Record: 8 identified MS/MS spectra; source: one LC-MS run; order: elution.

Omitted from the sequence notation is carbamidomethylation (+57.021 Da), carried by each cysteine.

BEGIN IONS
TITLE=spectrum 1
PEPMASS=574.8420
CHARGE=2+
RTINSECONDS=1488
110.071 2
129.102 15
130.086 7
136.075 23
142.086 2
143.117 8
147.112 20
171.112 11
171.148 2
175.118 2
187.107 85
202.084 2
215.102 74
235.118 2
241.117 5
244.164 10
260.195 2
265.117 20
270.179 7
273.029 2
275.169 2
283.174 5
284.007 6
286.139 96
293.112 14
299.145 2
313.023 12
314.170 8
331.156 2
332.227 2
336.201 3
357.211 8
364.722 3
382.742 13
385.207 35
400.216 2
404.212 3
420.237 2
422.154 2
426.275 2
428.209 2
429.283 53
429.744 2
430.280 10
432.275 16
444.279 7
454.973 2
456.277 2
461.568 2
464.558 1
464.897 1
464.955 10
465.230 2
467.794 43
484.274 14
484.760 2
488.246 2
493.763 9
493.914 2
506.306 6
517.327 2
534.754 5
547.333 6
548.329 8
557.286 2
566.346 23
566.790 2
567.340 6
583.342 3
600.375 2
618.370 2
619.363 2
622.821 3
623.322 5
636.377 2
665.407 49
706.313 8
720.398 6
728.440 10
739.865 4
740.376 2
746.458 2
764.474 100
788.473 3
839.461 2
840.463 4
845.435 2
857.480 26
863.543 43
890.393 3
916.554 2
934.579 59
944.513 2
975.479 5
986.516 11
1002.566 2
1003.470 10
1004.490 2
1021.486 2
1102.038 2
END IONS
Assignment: DVAVVVHPGKK, high
Elemental formula: C52H89N15O14
Intensity explained: 69%
Backbone bonds with an ion: 9 of 10
Source protein: Dihydropyrimidinase-related protein 5 (DPYSL5, Q9BPU6)
Neutral mass: 1147.669 Da
Order not fixed by the main ion series: G9-K10
Labelled peaks:
110.071,immonium H
129.102,y1-H2O
130.086,y1-NH3
143.117,int. VA-CO
147.112,y1
171.112,int. VA
187.107,a2
215.102,b2
235.118,int. HP
270.179,int. VAV
283.174,int. PGK
286.139,b3
332.227,y3
336.201,int. VVH
357.211,a4
382.742,y7++
385.207,b4
420.237,int. HPGK
429.283,y4
432.275,y8++
456.277,a5
467.794,y9++
484.274,b5
517.327,y10++
583.342,b6
665.407,y6
720.398,b7
764.474,y7
863.543,y8
934.579,y9
1002.566,b10

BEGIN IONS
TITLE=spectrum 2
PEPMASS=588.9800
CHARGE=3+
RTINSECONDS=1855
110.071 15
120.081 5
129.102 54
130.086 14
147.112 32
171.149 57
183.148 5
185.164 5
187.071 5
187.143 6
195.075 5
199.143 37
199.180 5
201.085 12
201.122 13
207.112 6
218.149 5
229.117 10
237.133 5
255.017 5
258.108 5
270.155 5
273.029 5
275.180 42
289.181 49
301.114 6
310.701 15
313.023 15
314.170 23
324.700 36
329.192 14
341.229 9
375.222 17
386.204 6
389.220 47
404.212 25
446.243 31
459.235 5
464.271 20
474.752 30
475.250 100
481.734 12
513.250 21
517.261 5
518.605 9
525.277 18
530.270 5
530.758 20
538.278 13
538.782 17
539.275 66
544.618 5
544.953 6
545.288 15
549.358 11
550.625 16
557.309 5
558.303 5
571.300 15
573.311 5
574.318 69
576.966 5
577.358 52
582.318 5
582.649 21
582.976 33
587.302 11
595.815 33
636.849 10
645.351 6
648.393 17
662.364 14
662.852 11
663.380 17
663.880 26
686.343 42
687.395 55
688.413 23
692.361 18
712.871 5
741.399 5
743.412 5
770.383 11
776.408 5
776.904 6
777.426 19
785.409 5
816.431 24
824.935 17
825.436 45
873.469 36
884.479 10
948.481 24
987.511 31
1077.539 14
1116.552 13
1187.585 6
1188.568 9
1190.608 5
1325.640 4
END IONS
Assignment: IARVHAENGELVAEGAK selected as M+1, fairly high
Elemental formula: C75H126N24O25
Intensity explained: 56%
Backbone bonds with an ion: 12 of 16
Source protein: Dihydropyrimidinase-related protein 5 (DPYSL5, Q9BPU6)
Neutral mass: 1763.918 Da (M+1 peak)
Order not fixed by the main ion series: I1-R3, V4-H5, E14-G15
Labelled peaks:
110.071,immonium H
129.102,y1-H2O
130.086,y1-NH3
147.112,y1
187.071,int. GE
201.085,int. AE
201.122,y2-NH3
218.149,y2
237.133,int. VH
258.108,int. AEG
289.181,b5++
301.114,int. ENG
324.700,b6++
341.229,b3
386.204,y4-H2O
389.220,b7++
404.212,y4
446.243,b8++
464.271,int. ARVH
474.752,b9++
475.250,y5
530.270,b10-H2O++
530.758,b10-NH3++
539.275,b10++
549.358,a5
574.318,y6
577.358,b5
582.649,prec-H2O+++
582.976,prec-NH3+++
587.302,b11-NH3++
595.815,b11++
645.351,b12++
648.393,b6
687.395,y7
777.426,b7
873.469,y9
987.511,y10
1077.539,b10
1116.552,y11
1187.585,y12

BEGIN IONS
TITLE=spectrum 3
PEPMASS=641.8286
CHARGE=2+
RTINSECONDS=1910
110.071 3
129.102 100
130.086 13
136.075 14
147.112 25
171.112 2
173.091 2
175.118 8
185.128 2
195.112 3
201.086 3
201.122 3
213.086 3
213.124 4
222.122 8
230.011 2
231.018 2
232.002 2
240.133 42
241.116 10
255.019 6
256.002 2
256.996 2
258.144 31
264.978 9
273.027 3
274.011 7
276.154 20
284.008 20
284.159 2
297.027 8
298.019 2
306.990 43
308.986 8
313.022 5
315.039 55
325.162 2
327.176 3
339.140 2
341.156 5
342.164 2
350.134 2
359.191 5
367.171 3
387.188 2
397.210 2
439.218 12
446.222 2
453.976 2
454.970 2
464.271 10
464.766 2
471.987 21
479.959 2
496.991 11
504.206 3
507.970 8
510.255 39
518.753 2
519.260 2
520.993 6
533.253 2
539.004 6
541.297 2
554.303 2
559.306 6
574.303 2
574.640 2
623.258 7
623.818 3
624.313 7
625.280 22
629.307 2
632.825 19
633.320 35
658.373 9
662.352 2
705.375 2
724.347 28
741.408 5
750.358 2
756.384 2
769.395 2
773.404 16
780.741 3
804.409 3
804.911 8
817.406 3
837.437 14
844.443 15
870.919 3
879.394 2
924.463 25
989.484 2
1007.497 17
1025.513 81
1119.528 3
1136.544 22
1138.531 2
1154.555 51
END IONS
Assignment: KETSLVDAYEK, high
Elemental formula: C56H91N13O21
Intensity explained: 65%
Backbone bonds with an ion: 10 of 10
Source protein: Dihydropyrimidinase-related protein 5 (DPYSL5, Q9BPU6)
Neutral mass: 1281.643 Da
Order not fixed by the main ion series: none
Labelled peaks:
129.102,y1-H2O
130.086,y1-NH3
136.075,immonium Y
147.112,y1
201.122,int. SL
240.133,b2-H2O
241.116,b2-NH3
258.144,b2
276.154,y2
342.164,b3-NH3
350.134,int. DAY
359.191,b3
439.218,y3
446.222,b4
510.255,y4
541.297,b5-H2O
559.306,b5
625.280,y5
632.825,prec-H2O++
633.320,prec-NH3++
658.373,b6
724.347,y6
773.404,b7
837.437,y7
844.443,b8
924.463,y8
989.484,b9-H2O
1007.497,b9
1025.513,y9
1119.528,b10-NH3
1136.544,b10
1154.555,y10

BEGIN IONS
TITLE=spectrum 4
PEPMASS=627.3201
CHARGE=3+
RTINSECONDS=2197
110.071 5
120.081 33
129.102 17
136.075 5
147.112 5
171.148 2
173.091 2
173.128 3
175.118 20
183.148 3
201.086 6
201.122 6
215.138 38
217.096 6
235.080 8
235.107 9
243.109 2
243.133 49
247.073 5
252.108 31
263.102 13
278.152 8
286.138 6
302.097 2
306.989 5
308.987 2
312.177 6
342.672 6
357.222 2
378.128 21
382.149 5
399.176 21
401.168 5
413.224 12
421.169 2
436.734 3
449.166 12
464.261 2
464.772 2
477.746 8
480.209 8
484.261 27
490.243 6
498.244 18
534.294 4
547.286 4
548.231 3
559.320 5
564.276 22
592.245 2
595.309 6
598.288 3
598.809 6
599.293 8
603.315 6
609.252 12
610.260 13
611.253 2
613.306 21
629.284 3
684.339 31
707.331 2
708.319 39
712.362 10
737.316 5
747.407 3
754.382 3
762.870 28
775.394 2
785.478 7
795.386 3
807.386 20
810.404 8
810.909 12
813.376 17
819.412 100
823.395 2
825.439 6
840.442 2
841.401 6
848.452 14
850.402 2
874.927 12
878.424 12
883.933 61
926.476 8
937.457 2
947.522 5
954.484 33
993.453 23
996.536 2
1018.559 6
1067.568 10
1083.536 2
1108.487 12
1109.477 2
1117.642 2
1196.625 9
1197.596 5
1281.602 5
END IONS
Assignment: IEISRPEELEAEATHR, high
Elemental formula: C79H130N24O29
Intensity explained: 49%
Backbone bonds with an ion: 13 of 15
Source protein: Dihydropyrimidinase-related protein 5 (DPYSL5, Q9BPU6)
Neutral mass: 1878.938 Da
Order not fixed by the main ion series: S4-R5, P6-E7
Labelled peaks:
110.071,immonium H
173.091,int. AT
173.128,int. IS-CO
175.118,y1
201.086,int. EA
201.122,int. IS
215.138,a2
243.133,b2
312.177,y2
342.672,y6++
357.222,int. ISR
401.168,int. EAEA
413.224,y3
477.746,b8++
484.261,y4
598.809,b10++
613.306,y5
684.339,y6
762.870,y13++
810.404,y14-H2O++
810.909,y14-H2O++ M+1
813.376,y7
819.412,y14++
825.439,b7
874.927,y15-H2O++
883.933,y15++
937.457,b8-NH3
954.484,b8
1067.568,b9
1281.602,y11

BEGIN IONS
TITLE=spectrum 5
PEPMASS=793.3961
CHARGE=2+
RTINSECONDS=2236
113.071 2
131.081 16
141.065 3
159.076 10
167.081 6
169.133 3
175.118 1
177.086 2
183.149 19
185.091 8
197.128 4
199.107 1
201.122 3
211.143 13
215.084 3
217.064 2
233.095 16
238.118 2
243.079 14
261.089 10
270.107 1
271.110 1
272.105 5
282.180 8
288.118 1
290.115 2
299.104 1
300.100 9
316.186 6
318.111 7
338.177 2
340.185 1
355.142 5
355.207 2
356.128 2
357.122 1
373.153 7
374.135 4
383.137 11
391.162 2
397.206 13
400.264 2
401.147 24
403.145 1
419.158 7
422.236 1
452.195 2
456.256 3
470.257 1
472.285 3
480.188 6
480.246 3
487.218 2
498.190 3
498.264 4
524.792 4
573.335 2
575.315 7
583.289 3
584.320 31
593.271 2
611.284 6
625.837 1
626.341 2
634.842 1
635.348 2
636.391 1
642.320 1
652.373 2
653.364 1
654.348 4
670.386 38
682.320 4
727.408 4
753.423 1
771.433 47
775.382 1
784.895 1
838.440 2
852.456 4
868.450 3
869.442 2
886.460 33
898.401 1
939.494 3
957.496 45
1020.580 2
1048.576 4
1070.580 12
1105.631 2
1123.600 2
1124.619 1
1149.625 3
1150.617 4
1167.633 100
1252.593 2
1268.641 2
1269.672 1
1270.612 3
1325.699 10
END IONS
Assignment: EMGTPLADTPTRPVT, high
Elemental formula: C67H112N18O24S
Intensity explained: 80%
Backbone bonds with an ion: 11 of 14
Source protein: Dihydropyrimidinase-related protein 5 (DPYSL5, Q9BPU6)
Neutral mass: 1584.778 Da
Order not fixed by the main ion series: E1-M2, P13-T15
Labelled peaks:
131.081,int. GT-CO
141.065,int. GT-H2O
159.076,int. GT
169.133,int. PV-CO
183.149,int. PL-CO
197.128,int. PV
199.107,int. TP
201.122,y2-H2O
211.143,int. PL
233.095,a2
243.079,b2-H2O
261.089,b2
270.107,int. ADT-H2O
282.180,int. PLA
288.118,int. ADT
290.115,a3
300.100,b3-H2O
316.186,y3
318.111,b3
355.207,int. PTR
391.162,a4
397.206,int. PLAD
401.147,b4-H2O
419.158,b4
456.256,int. TPTR
472.285,y4
573.335,y5
575.315,y11-H2O++
584.320,y11++
611.284,b6-H2O
625.837,y12-H2O++
634.842,y12++
635.348,y12++ M+1
652.373,y6-H2O
653.364,y6-NH3
654.348,y13-H2O++
670.386,y6
682.320,b7-H2O
753.423,y7-H2O
771.433,y7
868.450,y8-H2O
886.460,y8
898.401,b9-H2O
939.494,y9-H2O
957.496,y9
1070.580,y10
1149.625,y11-H2O
1167.633,y11
1252.593,b12-H2O
1270.612,b12
1325.699,y13

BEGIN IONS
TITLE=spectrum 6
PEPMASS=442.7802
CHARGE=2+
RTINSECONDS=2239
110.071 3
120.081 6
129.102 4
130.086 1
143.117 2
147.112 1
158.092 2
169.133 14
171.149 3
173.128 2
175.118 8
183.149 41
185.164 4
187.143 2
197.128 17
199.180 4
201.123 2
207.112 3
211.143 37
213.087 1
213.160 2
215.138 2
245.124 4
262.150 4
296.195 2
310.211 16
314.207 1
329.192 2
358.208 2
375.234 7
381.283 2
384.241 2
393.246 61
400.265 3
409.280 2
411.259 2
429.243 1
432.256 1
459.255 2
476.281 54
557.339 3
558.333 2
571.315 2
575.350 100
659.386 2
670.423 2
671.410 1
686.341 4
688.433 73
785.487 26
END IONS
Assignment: VPLVTISR, high
Elemental formula: C40H73N11O11
Intensity explained: 92%
Backbone bonds with an ion: 7 of 7
Neutral mass: 883.546 Da
Order not fixed by the main ion series: none
Labelled peaks:
158.092,y1-NH3
169.133,a2
173.128,int. VT-CO
175.118,y1
183.149,int. PL-CO
185.164,int. LV-CO
187.143,int. TI-CO
197.128,b2
201.123,int. VT
211.143,int. PL
213.160,int. LV
215.138,int. TI
245.124,y2-NH3
262.150,y2
296.195,int. LVT-H2O
310.211,b3
314.207,int. LVT
358.208,y3-NH3
375.234,y3
381.283,a4
384.241,y7-H2O++
393.246,y7++
409.280,b4
411.259,int. PLVT
459.255,y4-NH3
476.281,y4
557.339,y5-H2O
575.350,y5
670.423,y6-H2O
671.410,y6-NH3
688.433,y6
785.487,y7

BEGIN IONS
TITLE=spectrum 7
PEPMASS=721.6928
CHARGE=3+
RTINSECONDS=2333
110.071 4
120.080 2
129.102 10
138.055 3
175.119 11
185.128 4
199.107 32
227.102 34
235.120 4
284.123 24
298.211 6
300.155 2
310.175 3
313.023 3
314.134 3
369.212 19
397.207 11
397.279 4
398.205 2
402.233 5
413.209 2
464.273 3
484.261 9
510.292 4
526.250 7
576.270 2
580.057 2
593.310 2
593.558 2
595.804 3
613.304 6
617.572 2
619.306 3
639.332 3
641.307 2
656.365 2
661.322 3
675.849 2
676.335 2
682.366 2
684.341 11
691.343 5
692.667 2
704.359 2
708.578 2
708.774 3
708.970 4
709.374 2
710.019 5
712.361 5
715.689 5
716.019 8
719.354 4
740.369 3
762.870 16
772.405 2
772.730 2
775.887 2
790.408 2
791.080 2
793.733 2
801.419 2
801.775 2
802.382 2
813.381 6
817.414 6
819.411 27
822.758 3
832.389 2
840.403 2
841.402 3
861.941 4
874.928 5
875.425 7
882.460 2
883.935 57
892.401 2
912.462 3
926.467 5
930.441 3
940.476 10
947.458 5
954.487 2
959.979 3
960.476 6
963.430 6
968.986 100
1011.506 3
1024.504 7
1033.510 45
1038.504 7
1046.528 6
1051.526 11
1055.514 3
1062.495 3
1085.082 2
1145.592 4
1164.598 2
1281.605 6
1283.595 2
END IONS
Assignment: PEGIEISRPEELEAEATHR, high
Elemental formula: C91H147N27O34
Intensity explained: 71%
Backbone bonds with an ion: 15 of 18
Source protein: Dihydropyrimidinase-related protein 5 (DPYSL5, Q9BPU6)
Neutral mass: 2162.057 Da
Order not fixed by the main ion series: P9-E10, A16-H18
Labelled peaks:
110.071,immonium H
175.119,y1
199.107,a2
227.102,b2
284.123,b3
300.155,int. EGI
369.212,a4
397.207,b4
484.261,y4
526.250,b5
613.304,y5
619.306,b11++
639.332,b6
641.307,y11++
675.849,b12++
684.341,y6
715.689,prec-H2O+++
716.019,prec-NH3+++
719.354,y12++
740.369,b13++
762.870,y13++
775.887,b14++
813.381,y7
819.411,y14++
840.403,b15++
874.928,y15-H2O++
875.425,y15-NH3++
882.460,b8
883.935,y15++
926.467,y8
940.476,y16++
959.979,y17-H2O++
960.476,y17-NH3++
968.986,y17++
1024.504,y18-H2O++
1033.510,y18++
1055.514,y9
1281.605,y11

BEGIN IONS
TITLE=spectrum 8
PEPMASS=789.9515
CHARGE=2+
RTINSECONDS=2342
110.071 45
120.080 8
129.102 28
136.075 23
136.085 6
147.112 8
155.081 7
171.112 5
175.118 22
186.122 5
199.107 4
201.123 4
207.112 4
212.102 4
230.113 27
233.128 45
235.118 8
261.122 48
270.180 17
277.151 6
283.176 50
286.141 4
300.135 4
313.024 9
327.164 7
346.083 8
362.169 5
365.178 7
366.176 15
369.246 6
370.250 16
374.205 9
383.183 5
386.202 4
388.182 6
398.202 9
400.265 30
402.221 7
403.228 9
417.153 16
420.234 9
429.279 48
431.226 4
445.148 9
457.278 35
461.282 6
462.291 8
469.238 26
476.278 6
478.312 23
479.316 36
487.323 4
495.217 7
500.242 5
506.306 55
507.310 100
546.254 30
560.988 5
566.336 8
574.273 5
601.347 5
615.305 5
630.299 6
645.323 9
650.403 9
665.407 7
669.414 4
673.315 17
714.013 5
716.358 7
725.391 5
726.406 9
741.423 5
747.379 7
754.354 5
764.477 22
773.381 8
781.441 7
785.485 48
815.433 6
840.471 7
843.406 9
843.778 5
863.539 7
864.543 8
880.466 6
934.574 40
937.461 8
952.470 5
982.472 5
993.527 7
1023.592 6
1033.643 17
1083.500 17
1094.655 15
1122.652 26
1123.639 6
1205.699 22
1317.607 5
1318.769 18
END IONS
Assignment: PYLGDVAVVVHPGKK, high
Elemental formula: C74H119N19O19
Intensity explained: 39%
Backbone bonds with an ion: 12 of 14
Source protein: Dihydropyrimidinase-related protein 5 (DPYSL5, Q9BPU6)
Neutral mass: 1577.888 Da
Order not fixed by the main ion series: P12-K14
Labelled peaks:
110.071,immonium H
129.102,y1-H2O
136.075,immonium Y
147.112,y1
233.128,a2
261.122,b2
270.180,int. VAV
283.176,int. PGK
286.141,int. LGD
369.246,int. VAVV
374.205,b3
420.234,int. HPGK
429.279,y4
431.226,b4
546.254,b5
566.336,y5
645.323,b6
665.407,y6
716.358,b7
741.423,y14++
764.477,y7
781.441,prec-NH3++
815.433,b8
863.539,y8
864.543,y8 M+1
934.574,y9
1033.643,y10
1205.699,y12
1318.769,y13

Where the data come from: This sample is of Homo sapiens origin. Spectra were acquired by HCD fragmentation.